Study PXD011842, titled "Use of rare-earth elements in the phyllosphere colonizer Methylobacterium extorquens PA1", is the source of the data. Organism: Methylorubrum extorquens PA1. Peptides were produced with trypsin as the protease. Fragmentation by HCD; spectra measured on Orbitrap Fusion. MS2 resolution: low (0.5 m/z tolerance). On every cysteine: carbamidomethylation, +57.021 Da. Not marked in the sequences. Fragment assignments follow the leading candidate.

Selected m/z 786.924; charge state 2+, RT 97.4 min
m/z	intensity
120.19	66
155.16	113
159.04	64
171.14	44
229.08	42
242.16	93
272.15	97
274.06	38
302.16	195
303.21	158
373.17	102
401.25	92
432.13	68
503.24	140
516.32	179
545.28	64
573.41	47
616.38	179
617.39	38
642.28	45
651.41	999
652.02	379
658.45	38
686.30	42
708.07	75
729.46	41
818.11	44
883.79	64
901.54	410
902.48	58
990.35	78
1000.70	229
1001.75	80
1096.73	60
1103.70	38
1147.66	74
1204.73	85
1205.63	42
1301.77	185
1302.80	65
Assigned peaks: [(120.19, "F immonium"), (159.04, "b_2"), (272.15, "b_3"), (303.21, "y_3"), (432.13, "y_4"), (503.24, "y_5"), (545.28, "a_6"), (573.41, "b_6"), (616.38, "y_6"), (617.39, "y_6 M+1"), (651.41, "y_13 2+"), (708.07, "y_14 2+"), (729.46, "y_7"), (901.54, "y_9"), (902.48, "y_9 M+1"), (1000.70, "y_10"), (1001.75, "y_10 M+1"), (1147.66, "y_11"), (1204.73, "y_12"), (1205.63, "y_12 M+1"), (1301.77, "y_13"), (1302.80, "y_13 M+1")]
Sequence: TGLPGFVDGLLAEAGR
Assignment confidence: confident, 99%
Mods: none; Theoretical neutral mass: 1571.8308 Da; Matched intensity: 66%; Bond coverage: 11 of 15; Organism: Methylorubrum extorquens; Order taken from the database: T1-G2, D8-G9, A14-R16